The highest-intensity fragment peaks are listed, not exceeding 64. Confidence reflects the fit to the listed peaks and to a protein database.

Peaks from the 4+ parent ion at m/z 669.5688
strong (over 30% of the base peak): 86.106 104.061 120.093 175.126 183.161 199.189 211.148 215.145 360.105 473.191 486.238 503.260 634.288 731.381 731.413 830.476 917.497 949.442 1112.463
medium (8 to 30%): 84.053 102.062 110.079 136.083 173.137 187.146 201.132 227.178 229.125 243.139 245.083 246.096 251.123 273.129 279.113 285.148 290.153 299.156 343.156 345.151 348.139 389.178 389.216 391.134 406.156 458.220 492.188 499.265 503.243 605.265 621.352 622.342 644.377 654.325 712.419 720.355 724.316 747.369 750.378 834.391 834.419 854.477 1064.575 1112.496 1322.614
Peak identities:
- 175.126: y1 +R
- 290.153: y2 +D
- 389.216: y3 +V
- 503.260: y4 +N
- 634.288: y5 +M
- 747.369: y6 +L
- 834.419: y7 +S
- 949.442: y8 +D
- 1112.496: y9 +Y
- 1322.614: y11 +PI
- 215.145: b2 +IT
- 458.220: b4 +NE
- 605.265: b5 +M(ox)
- 273.129: y2-NH3
- 486.238: y4-NH3
- 187.146: a2
- 391.134: internal-NEM(ox)
Putative peptide: ITNEM(ox)FIQMTQPIYDSLMNVDR [likely] or ITNEM(ox)FIQMTKPIYDSLMNVDR [unlikely]
The evidence is split between these peptides.

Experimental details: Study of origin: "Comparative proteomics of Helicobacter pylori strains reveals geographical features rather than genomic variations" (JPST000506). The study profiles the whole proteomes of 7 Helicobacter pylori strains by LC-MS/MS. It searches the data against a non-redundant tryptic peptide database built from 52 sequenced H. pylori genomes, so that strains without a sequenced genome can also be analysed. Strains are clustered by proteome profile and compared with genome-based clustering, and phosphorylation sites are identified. Digestion enzyme: trypsin.